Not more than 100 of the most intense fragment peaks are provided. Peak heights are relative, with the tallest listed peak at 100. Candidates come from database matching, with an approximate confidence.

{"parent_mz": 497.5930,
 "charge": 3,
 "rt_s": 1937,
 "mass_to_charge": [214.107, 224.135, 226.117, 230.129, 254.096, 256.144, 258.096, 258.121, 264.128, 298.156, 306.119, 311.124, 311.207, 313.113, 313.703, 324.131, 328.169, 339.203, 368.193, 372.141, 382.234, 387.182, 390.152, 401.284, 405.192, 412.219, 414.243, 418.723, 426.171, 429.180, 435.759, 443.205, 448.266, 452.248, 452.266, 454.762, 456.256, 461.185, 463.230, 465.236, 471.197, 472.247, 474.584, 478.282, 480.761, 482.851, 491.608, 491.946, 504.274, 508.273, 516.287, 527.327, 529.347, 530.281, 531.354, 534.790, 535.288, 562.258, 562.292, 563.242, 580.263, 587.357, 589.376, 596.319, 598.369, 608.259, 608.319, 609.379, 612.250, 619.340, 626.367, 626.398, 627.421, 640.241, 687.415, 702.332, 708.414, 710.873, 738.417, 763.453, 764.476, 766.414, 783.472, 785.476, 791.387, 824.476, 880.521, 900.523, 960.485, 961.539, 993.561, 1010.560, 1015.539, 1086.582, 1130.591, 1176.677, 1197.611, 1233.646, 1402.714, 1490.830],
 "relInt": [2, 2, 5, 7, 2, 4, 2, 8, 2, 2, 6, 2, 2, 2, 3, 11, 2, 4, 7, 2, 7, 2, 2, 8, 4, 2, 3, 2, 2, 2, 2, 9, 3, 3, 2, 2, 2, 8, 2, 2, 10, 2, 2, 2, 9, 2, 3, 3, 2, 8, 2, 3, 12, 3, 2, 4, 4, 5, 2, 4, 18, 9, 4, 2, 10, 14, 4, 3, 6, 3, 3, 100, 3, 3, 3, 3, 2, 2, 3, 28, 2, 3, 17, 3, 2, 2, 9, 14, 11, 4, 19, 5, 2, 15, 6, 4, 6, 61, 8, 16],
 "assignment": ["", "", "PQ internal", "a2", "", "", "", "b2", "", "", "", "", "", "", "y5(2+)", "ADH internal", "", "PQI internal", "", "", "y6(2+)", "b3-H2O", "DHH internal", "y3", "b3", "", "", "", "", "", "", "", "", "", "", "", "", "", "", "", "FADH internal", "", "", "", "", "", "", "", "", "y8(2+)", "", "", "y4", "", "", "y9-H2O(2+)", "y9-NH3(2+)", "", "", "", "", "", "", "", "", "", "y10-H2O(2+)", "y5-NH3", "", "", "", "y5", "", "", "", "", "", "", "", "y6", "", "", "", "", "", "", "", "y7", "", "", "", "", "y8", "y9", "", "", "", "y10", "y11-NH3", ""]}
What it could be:
* AWFADHHPQILR (0.99)
Chemical formula: C70H99N21O16
Theoretical neutral mass: 1489.7579 Da
Mass error: -0.5 ppm
Matched intensity: 51%
Cleavages seen: 8 of 11
Source protein: Glycerophosphoryl diester phosphodiesterase (CCNA_02240, A0A0H3C9X0)
Taxon: Caulobacter vibrioides

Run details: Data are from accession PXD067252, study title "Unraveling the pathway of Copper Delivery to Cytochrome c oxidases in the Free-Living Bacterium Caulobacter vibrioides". Sample organism: Caulobacter vibrioides NA1000. Experimental condition: strain: NA1000; material: whole cells. Digestion of the proteins employed trypsin. Spectrometer: timsTOF Pro.